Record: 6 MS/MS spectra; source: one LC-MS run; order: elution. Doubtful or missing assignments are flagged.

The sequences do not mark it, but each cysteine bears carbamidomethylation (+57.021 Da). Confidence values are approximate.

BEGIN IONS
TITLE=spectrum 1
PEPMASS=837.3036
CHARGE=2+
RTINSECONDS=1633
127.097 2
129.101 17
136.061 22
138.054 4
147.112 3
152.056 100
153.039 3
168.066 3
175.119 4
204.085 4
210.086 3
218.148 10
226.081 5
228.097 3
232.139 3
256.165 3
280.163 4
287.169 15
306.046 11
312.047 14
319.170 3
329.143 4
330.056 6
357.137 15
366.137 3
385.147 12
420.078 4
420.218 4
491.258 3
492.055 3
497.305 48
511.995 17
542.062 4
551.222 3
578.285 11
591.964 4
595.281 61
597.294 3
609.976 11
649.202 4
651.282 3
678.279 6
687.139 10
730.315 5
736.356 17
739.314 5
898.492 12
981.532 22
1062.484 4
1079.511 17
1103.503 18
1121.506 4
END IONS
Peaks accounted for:
m/z 175.119: y1
m/z 232.139: y2
m/z 319.170: y3
m/z 420.218: y4
m/z 491.258: y5
m/z 578.285: y6
m/z 736.356: y8
m/z 1121.506: y12-H3PO4
m/z 228.097: b3-H3PO4
m/z 357.137: b4-H3PO4
Sequence: TGS(ph)ESS(ph)QTGTSATSGR (long shot, 25%); TGS(ph)ESSQT(ph)GTSATSGR (long shot, 15%); T(ph)GSESS(ph)QTGTSATSGR (long shot, 15%); T(ph)GSESSQT(ph)GTSATSGR (long shot, 10%)
These differ only in where the modification sits.

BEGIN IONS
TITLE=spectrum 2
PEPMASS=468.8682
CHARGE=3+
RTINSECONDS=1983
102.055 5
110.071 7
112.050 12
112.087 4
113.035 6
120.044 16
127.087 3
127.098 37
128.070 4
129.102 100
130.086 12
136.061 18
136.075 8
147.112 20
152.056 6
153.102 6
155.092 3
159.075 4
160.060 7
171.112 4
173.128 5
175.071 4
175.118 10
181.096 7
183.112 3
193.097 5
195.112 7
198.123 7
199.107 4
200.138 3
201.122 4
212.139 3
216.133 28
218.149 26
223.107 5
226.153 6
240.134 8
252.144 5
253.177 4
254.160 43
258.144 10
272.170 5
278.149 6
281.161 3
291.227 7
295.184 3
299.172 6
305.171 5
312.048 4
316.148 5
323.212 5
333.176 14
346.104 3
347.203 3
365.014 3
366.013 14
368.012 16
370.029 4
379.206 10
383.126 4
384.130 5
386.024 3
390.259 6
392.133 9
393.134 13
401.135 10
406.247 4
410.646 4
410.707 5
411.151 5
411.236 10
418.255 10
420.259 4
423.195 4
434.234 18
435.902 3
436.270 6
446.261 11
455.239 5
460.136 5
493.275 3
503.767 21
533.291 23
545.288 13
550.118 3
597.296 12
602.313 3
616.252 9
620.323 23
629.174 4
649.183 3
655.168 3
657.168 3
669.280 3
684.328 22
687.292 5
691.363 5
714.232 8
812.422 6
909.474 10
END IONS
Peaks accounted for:
m/z 147.112: y1
m/z 218.149: y2
m/z 333.176: y3
m/z 446.261: y4
m/z 533.291: y5
m/z 620.323: y6
m/z 691.363: y7
m/z 216.133: b2
m/z 714.232: b6
m/z 393.134: b7^2+
m/z 129.102: y1-H2O
m/z 130.086: y1-NH3
m/z 200.138: y2-H2O
m/z 201.122: y2-NH3
m/z 316.148: y3-NH3
m/z 258.144: y5-H2O^2+
m/z 602.313: y6-H2O
m/z 198.123: b2-H2O
m/z 199.107: b2-NH3
m/z 616.252: b6-H3PO4
m/z 687.292: b7-H3PO4
m/z 384.130: b7-H2O^2+
m/z 102.055: imm(E)
Sequence: SKSES(ph)DASSLDAK (toss-up, 50%); SKS(ph)ESDASSLDAK (toss-up, 40%); S(ph)KSESDASSLDAK (long shot, 5%)
These differ only in where the modification sits.

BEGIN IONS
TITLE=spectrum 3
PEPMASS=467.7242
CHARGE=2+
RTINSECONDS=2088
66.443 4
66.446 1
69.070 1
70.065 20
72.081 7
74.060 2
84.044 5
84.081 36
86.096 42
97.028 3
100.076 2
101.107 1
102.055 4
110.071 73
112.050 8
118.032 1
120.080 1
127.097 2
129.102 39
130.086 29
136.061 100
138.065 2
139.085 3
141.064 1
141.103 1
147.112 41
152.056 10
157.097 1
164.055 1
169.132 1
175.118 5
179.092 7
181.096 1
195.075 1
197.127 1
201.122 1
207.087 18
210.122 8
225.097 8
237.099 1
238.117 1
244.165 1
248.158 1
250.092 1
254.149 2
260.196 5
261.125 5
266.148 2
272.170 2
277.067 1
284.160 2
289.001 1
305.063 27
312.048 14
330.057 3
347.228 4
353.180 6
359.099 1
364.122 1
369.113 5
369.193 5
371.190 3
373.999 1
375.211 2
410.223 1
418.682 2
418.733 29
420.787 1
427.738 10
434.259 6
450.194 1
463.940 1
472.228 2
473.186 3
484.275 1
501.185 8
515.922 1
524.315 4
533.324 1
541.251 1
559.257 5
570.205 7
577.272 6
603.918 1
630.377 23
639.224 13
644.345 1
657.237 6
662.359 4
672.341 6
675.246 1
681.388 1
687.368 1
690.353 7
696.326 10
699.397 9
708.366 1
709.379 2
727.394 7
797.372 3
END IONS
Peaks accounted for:
m/z 147.112: y1
m/z 260.196: y2
m/z 347.228: y3
m/z 434.259: y4
m/z 533.324: y5
m/z 630.377: y6
m/z 797.372: y7
m/z 305.063: b2
m/z 501.185: b4
m/z 675.246: b6
m/z 129.102: y1-H2O
m/z 130.086: y1-NH3
m/z 699.397: y7-H3PO4
m/z 207.087: b2-H3PO4
m/z 570.205: b5-H2O
m/z 577.272: b6-H3PO4
m/z 657.237: b6-H2O
m/z 690.353: b7-H3PO4
m/z 277.067: a2
m/z 473.186: a4
m/z 418.733: parent-H3PO4^2+
m/z 169.132: internal-PV-CO
m/z 197.127: internal-PV
m/z 201.122: internal-SI
m/z 266.148: internal-PVS-H2O
m/z 284.160: internal-PVS
m/z 364.122: internal-S(ph)PV
m/z 371.190: internal-PVSS
m/z 484.275: internal-PVSSI
m/z 70.065: imm(P)
m/z 72.081: imm(V)
m/z 84.081: imm(K-NH3)
m/z 86.096: imm(L/I)
m/z 101.107: imm(K)
m/z 110.071: imm(H)
Sequence: HS(ph)PVSSIK (near certain, 99%)
Modified residues: phosphorylation on S2 | Bonds covered: 7 of 7 | Order not shown by the fragments: none

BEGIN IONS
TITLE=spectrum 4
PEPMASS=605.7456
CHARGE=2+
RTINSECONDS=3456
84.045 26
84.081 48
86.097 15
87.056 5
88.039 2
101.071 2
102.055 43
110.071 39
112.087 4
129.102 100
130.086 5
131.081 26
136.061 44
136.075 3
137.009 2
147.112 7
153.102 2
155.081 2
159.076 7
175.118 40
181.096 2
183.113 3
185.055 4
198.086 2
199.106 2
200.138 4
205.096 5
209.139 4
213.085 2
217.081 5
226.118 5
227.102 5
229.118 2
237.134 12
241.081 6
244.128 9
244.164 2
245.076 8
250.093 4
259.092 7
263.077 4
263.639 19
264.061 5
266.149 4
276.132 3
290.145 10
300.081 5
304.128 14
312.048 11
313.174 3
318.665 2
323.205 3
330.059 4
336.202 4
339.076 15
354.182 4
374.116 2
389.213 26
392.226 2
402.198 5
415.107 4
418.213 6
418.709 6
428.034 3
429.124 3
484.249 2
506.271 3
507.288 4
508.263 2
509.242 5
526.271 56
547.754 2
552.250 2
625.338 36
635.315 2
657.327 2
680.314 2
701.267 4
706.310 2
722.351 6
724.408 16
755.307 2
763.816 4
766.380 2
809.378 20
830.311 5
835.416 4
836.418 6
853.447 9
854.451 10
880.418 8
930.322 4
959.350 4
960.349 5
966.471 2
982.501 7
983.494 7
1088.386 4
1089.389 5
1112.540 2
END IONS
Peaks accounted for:
m/z 175.118: y1
m/z 506.271: y4
m/z 635.315: y5
m/z 722.351: y6
m/z 809.378: y7
m/z 880.418: y8
m/z 304.128: b3-H3PO4
m/z 374.116: a3
m/z 84.045: imm(E-H2O)
m/z 102.055: imm(E)
m/z 112.087: imm(R-NH3)
m/z 136.075: imm(Y)
Sequence: S(ph)YASSETMVR (very likely, 90%)
Modified residues: phosphorylation on S1 | Bonds covered: 6 of 9 | Organism: Rattus norvegicus | Order not shown by the fragments: S1-Y2, T7-V9

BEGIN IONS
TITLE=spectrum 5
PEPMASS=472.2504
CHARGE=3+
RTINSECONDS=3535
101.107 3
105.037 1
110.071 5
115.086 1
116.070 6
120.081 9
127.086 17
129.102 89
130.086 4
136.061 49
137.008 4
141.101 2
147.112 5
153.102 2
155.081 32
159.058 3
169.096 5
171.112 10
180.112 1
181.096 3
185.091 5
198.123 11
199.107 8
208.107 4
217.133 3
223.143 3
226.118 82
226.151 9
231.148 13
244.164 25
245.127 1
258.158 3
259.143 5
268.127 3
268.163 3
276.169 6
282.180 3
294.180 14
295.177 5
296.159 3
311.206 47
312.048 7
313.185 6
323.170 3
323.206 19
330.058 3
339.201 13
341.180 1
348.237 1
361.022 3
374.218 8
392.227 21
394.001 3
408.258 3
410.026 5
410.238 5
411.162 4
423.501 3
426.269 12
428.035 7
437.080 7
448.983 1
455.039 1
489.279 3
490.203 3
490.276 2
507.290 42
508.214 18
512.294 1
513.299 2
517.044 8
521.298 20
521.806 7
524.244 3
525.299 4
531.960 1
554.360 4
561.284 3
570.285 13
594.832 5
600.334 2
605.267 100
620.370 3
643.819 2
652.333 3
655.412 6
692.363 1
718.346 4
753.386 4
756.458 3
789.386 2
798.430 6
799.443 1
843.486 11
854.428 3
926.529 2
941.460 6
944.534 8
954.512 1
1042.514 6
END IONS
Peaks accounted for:
m/z 147.112: y1
m/z 244.164: y2
m/z 411.162: y3
m/z 524.244: y4
m/z 652.333: y5
m/z 753.386: y6
m/z 854.428: y7
m/z 941.460: y8
m/z 1042.514: y9
m/z 570.285: y10^2+
m/z 643.819: y11^2+
m/z 276.169: b2
m/z 129.102: y1-H2O
m/z 130.086: y1-NH3
m/z 313.185: y3-H3PO4
m/z 426.269: y4-H3PO4
m/z 554.360: y5-H3PO4
m/z 655.412: y6-H3PO4
m/z 756.458: y7-H3PO4
m/z 843.486: y8-H3PO4
m/z 944.534: y9-H3PO4
m/z 521.298: y10-H3PO4^2+
m/z 561.284: y10-H2O^2+
m/z 594.832: y11-H3PO4^2+
m/z 258.158: b2-H2O
m/z 259.143: b2-NH3
m/z 101.107: a1
m/z 120.081: imm(F)
Sequence: KFPTSTTKIS(ph)PK (near certain, 99%)
Modified residues: phosphorylation on S10 | Bonds covered: 11 of 11 | Organism: Rattus norvegicus | Order not shown by the fragments: none

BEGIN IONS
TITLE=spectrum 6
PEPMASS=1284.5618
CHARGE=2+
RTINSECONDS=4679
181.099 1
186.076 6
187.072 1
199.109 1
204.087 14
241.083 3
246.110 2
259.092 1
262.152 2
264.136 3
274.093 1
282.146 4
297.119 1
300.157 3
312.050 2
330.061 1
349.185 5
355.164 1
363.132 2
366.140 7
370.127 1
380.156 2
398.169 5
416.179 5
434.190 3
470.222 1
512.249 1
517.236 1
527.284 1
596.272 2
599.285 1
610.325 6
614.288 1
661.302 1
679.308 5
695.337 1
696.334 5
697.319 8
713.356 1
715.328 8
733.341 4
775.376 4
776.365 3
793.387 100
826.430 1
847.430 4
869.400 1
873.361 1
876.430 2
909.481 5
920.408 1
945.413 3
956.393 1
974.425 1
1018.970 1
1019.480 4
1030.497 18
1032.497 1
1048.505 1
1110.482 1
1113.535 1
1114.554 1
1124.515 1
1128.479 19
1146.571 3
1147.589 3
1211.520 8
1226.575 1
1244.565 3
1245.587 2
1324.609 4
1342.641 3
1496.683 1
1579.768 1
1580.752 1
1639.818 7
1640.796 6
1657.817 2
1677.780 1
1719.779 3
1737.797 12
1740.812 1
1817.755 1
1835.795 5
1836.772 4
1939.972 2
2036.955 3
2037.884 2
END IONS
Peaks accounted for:
m/z 262.152: y2
m/z 349.185: y3
m/z 512.249: y4
m/z 599.285: y5
m/z 696.334: y6
m/z 793.387: y7
m/z 1128.479: y10
m/z 2037.884: y19
m/z 246.110: b3
m/z 434.190: b5
m/z 733.341: b8
m/z 679.308: y6-NH3
m/z 775.376: y7-H2O
m/z 776.365: y7-NH3
m/z 876.430: y8-H3PO4
m/z 956.393: y8-H2O
m/z 1030.497: y10-H3PO4
m/z 1211.520: y11-H3PO4
m/z 1324.609: y12-H3PO4
m/z 1496.683: y14-H3PO4
m/z 1737.797: y17-H3PO4
m/z 1817.755: y17-H2O
m/z 2036.955: y20-H3PO4
m/z 1018.970: y20-H3PO4^2+
m/z 416.179: b5-H2O
m/z 614.288: b7-H2O
m/z 715.328: b8-H2O
m/z 869.400: b10-H2O
m/z 181.099: internal-TP-H2O
m/z 199.109: internal-TP
m/z 264.136: internal-PPS-H2O
m/z 282.146: internal-PPS
m/z 300.157: internal-TPT
m/z 527.284: internal-PGSTAI
Sequence: SGTSTPTTPGSTAIT(ph)PGT(ph)PPSYSSR (very likely, 90%)
Modified residues: phosphorylation on T15 and phosphorylation on T18 | Bonds covered: 11 of 24 | Order not shown by the fragments: S1-T3, S4-T5, P9-T15, P16-T18, S24-R25

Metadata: Species listed for the study: Macaca mulatta and Rattus norvegicus. Digested with trypsin. Spectra were acquired on Q Exactive.